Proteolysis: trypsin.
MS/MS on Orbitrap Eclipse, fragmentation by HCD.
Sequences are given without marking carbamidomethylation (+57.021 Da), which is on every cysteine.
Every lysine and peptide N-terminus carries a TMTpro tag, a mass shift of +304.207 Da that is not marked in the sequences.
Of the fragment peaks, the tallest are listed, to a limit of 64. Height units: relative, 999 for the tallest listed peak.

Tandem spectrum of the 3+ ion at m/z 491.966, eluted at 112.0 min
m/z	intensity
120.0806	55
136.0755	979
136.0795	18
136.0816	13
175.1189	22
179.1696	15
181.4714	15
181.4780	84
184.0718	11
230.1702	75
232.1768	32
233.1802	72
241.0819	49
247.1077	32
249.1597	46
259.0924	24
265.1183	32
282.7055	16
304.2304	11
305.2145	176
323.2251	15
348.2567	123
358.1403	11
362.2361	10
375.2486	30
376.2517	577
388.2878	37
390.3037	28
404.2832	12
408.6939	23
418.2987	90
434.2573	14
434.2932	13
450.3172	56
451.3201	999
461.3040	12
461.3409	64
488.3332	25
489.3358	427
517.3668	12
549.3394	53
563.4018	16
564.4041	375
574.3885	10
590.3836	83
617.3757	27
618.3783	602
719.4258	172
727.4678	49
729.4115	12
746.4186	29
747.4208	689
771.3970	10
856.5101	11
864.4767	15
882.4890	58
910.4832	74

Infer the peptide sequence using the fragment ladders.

The 3+ precursor ion, m/z 491.966, has neutral mass 1472.876 Da.

y ladder, read from the C-terminal end, beginning with water plus a proton (19.018):
y1 451.3201: +432.3023 = K(+304.21)
y2 564.4041: +113.0840 = L/I
y3 727.4678: +163.0637 = Y
y4 856.5101: +129.0423 = E
MH+ exceeds the last y ion by 617.37, corresponding to a stretch that the mass alone does not identify

b ions in order from the N-terminus, measured from a proton (1.007):
b1 376.2517: +375.2444 = A with the terminal +304.21
b2 489.3358: +113.0841 = L/I
b3 618.3783: +129.0425 = E
b4 747.4208: +129.0425 = E
b5 910.4832: +163.0624 = Y
From the last b ion up to MH+ less water: 545.39 = tentatively K(+304.21) + L/I, order unknown

This spectrum was matched to AIEEYLK, which has a computed mass of 1472.874 Da. Telling L from I takes more than these masses.

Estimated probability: 98%
Identified fragments:
451.3201: y1
564.4041: y2
282.7055: y2(2+)
727.4678: y3
856.5101: y4
376.2517: b1
489.3358: b2
618.3783: b3
747.4208: b4
910.4832: b5
434.2932: y1-NH3
729.4115: b4-H2O
348.2567: a1
461.3409: a2
590.3836: a3
719.4258: a4
882.4890: a5
241.0819: EE-H2O internal
259.0924: EE internal
136.0755: imm(Y)
305.2145: cleaved tag